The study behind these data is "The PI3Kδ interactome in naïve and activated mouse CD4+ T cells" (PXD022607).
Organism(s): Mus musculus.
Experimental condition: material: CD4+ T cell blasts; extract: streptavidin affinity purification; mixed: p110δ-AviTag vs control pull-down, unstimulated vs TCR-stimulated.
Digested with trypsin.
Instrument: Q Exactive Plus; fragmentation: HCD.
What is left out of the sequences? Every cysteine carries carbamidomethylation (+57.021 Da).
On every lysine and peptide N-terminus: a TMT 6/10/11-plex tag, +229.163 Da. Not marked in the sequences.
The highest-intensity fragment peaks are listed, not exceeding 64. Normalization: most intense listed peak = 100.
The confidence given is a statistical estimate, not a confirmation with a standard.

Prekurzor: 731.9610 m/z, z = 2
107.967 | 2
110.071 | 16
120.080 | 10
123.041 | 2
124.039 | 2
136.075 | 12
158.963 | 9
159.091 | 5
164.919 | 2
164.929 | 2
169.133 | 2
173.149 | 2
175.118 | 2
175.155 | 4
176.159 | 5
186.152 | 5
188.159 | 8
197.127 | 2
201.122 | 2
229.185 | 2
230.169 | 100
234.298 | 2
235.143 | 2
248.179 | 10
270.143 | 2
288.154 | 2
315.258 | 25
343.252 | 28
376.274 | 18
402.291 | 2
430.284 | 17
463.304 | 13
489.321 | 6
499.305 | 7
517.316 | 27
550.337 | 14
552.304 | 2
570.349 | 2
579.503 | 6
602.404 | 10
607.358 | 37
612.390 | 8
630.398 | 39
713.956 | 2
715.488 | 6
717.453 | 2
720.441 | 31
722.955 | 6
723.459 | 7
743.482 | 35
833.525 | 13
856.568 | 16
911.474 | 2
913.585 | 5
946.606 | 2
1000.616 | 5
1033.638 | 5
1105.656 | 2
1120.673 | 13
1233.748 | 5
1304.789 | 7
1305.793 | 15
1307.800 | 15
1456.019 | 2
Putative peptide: LSSLIIGSSK [very strong]
Modifications: only the fixed ones
Calculated monoisotopic mass: 1461.9172 Da
Matched intensity: 75%
Protein: La-related protein 4B (Larp4b, Q6A0A2)
Location: 556-565
Species: Mus musculus
Measured neutral mass: 1461.907 Da
Ions assigned: 201.122: int. SL | 230.169: whole tag | 270.143: int. SSL-H2O | 288.154: int. SSL | 315.258: a1 | 343.252: b1 | 376.274: y1 | 402.291: a2 | 430.284: b2 | 463.304: y2 | 489.321: a3 | 499.305: b3-H2O | 517.316: b3 | 550.337: y3 | 602.404: a4 | 607.358: y4 | 612.390: b4-H2O | 630.398: b4 | 715.488: a5 | 720.441: y5 | 722.955: prec-H2O^2+ | 723.459: prec-H2O^2+ M+1 | 743.482: b5 | 833.525: y6 | 856.568: b6 | 913.585: b7 | 946.606: y7 | 1000.616: b8 | 1033.638: y8 | 1120.673: y9